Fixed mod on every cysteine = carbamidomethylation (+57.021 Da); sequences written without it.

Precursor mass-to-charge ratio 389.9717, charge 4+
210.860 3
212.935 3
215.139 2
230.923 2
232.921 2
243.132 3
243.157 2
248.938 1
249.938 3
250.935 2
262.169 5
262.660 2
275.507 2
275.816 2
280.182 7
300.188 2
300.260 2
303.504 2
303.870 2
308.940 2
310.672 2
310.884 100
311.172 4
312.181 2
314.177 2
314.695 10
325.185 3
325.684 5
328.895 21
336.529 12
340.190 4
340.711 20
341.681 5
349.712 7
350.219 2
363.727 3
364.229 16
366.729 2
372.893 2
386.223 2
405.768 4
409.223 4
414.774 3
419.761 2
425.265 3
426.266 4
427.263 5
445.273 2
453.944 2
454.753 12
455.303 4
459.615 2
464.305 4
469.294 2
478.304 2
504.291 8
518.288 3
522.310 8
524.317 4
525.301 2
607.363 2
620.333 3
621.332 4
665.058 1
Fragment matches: 262.169 y2-H2O, 275.816 b6³⁺, 280.182 y2, 364.229 b6-H3PO4²⁺, 366.729 y6²⁺, 409.223 y3, 478.304 b4-H2O, 518.288 b8²⁺, 522.310 y4
Leading candidate: VHR[Label:13C(6)]PR[Label:13C(6)]S[Phospho]PILEEK[Label:2H(4)] (long shot, 25%); alternatively anything else (likely, 75%)
Measured neutral mass: 1555.858 Da

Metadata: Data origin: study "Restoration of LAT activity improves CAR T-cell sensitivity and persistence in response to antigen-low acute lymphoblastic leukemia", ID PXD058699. Sample: Homo sapiens. Recorded for this sample: strain: Jurkat (CD22BBz CAR clone) co-incubated with NALM6; material: cells; time: 15 min co-incubation; extract: phosphopeptides (TiO2 and Fe-NTA enrichment); fraction: high pH fraction 5. The protease used was trypsin. For these measurements the instrument was Q Exactive HF-X and fragmentation was done by HCD.